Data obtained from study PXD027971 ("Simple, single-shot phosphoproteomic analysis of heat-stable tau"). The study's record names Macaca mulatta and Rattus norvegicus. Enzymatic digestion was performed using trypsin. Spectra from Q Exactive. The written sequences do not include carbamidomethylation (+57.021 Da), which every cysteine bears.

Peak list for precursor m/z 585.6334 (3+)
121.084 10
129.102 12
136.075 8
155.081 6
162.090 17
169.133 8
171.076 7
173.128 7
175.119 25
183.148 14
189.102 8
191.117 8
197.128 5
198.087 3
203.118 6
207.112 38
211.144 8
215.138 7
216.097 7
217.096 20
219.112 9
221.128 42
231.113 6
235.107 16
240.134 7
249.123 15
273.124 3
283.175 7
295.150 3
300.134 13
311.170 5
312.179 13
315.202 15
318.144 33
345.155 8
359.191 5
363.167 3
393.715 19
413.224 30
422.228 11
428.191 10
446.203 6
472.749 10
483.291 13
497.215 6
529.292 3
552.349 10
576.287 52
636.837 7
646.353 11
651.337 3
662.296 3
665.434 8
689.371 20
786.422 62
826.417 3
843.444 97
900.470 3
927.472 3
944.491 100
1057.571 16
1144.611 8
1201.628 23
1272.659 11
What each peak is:
175.119 y1+
312.179 y2+
413.224 y3+
576.287 y4+
689.371 y5+
786.422 y6+
393.715 y6++
843.444 y7+
422.228 y7++
944.491 y8+
472.749 y8++
1057.571 y9+
529.292 y9++
1144.611 y10+
1201.628 y11+
1272.659 y12+
636.837 y12++
235.107 b2+
295.150 y2-NH3+
826.417 y7-NH3+
927.472 y8-NH3+
217.096 b2-H2O+
318.144 b3-H2O+
207.112 a2+
155.081 internal GP
183.148 internal PL-CO
191.117 internal FA-CO
197.128 internal IT-H2O
198.087 internal AGS-H2O
211.144 internal PL
215.138 internal IT
216.097 internal AGS
219.112 internal FA
221.128 internal TF-CO
231.113 internal TF-H2O
249.123 internal TF
359.191 internal GSIT
363.167 internal FAGS
136.075 Y immonium
Sequence: FSTFAGSITGPLYTHR, probability 99%
Modifications: none | Molecular formula: C81H119N21O23 | Error: -0.2 ppm | Share of listed intensity explained: 79% | Bond coverage: 13 of 15 | Neutral mass: 1753.878 Da